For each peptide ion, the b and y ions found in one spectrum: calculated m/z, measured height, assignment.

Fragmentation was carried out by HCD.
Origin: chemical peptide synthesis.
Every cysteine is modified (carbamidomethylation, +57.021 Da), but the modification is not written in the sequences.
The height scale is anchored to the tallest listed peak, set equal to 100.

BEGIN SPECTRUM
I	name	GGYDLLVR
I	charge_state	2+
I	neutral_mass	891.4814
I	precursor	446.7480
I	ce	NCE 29
115.050 : 5.8 = b2
175.119 : 18.2 = y1
250.681 : 0.9 = y4^2
274.187 : 19.2 = y2
278.114 : 6.7 = b3
387.271 : 39.5 = y3
389.727 : 2.4 = y6^2
393.140 : 8.3 = b4
500.355 : 56.8 = y4
506.225 : 2.2 = b5
615.382 : 100.0 = y5
619.309 : 0.5 = b6
778.446 : 13.6 = y6
835.467 : 0.2 = y7
END SPECTRUM

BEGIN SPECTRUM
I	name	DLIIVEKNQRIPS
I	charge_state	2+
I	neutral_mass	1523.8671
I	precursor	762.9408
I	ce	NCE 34
106.050 : 1.1 = y1
203.103 : 31.2 = y2
229.118 : 86.5 = b2
316.187 : 2.1 = y3
342.202 : 100.0 = b3
421.746 : 4.5 = y7^2
455.286 : 26.3 = b4
472.288 : 6.0 = y4
486.267 : 5.3 = y8^2
527.301 : 2.3 = b9^2
535.801 : 11.0 = y9^2
554.355 : 4.9 = b5
592.343 : 17.9 = y10^2
600.346 : 8.2 = y5
605.351 : 24.8 = b10^2
648.885 : 8.7 = y11^2
661.893 : 8.2 = b11^2
683.397 : 1.7 = b6
705.427 : 2.2 = y12^2
710.420 : 1.5 = b12^2
714.389 : 26.0 = y6
842.484 : 27.0 = y7
925.535 : 0.9 = b8
971.527 : 39.8 = y8
1053.594 : 3.0 = b9
1070.595 : 48.2 = y9
1183.679 : 28.5 = y10
1209.695 : 2.5 = b10
1296.763 : 3.9 = y11
1322.779 : 2.2 = b11
END SPECTRUM

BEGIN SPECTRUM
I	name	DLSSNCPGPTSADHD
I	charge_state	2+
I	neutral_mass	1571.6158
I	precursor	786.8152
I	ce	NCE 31
229.118 : 18.3 = b2
271.104 : 10.6 = y2
316.150 : 9.2 = b3
371.654 : 0.5 = y7^2
386.131 : 6.1 = y3
400.164 : 0.3 = y8^2
403.182 : 1.3 = b4
448.691 : 5.5 = y9^2
457.168 : 5.7 = y4
517.225 : 6.7 = b5
528.706 : 7.6 = y10^2
544.200 : 9.9 = y5
585.728 : 0.8 = y11^2
645.247 : 2.2 = y6
672.760 : 1.2 = y13^2
677.256 : 11.9 = b6
742.300 : 18.3 = y7
799.322 : 17.2 = y8
896.374 : 100.0 = y9
1056.405 : 9.7 = y10
1170.448 : 5.9 = y11
1257.480 : 4.3 = y12
1344.512 : 3.1 = y13
END SPECTRUM

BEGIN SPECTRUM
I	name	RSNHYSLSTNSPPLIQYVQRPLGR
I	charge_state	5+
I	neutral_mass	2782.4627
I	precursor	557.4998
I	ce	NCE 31
175.119 : 2.3 = y1
248.125 : 1.4 = b4^2
299.693 : 0.6 = y5^2
329.656 : 3.3 = b5^2
358.183 : 1.2 = b3
363.722 : 0.5 = y6^2
373.172 : 9.0 = b6^2
410.575 : 0.8 = y10^3
413.256 : 1.7 = y7^2
416.530 : 2.6 = b11^3
429.714 : 6.1 = b7^2
442.277 : 3.6 = y4
448.881 : 0.8 = b12^3
473.230 : 9.8 = b8^2
480.621 : 8.3 = y12^3
494.788 : 8.6 = y8^2
495.242 : 5.2 = b4
512.972 : 44.6 = y13^3
523.754 : 3.6 = b9^2
558.817 : 19.4 = y9^2
580.776 : 17.5 = b10^2
615.359 : 17.6 = y10^2
624.292 : 22.1 = b11^2
658.306 : 4.5 = b5
671.901 : 18.9 = y11^2
720.428 : 100.0 = y12^2
729.371 : 1.1 = b19^3
745.338 : 2.9 = b6
768.954 : 16.0 = y13^2
777.887 : 1.0 = b14^2
812.470 : 2.0 = y14^2
858.422 : 3.9 = b7
945.454 : 2.0 = b8
1046.501 : 0.7 = b9
1247.576 : 0.8 = b11
END SPECTRUM

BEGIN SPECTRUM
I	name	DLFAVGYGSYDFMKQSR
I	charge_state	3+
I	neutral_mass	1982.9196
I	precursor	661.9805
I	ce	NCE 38
175.119 : 38.4 = y1
229.118 : 100.0 = b2
262.151 : 22.6 = y2
376.187 : 59.5 = b3
390.210 : 37.8 = y3
398.710 : 11.3 = y6^2
447.224 : 21.5 = b4
456.224 : 10.8 = y7^2
518.305 : 52.9 = y4
537.755 : 19.8 = y8^2
581.271 : 18.0 = y9^2
609.782 : 40.8 = y10^2
649.345 : 51.8 = y5
691.314 : 16.0 = y11^2
719.825 : 24.0 = y12^2
769.359 : 6.0 = y13^2
796.413 : 90.5 = y6
911.440 : 71.3 = y7
1074.504 : 40.4 = y8
1161.536 : 19.0 = y9
1218.557 : 60.6 = y10
1381.620 : 6.3 = y11
1438.642 : 16.4 = y12
END SPECTRUM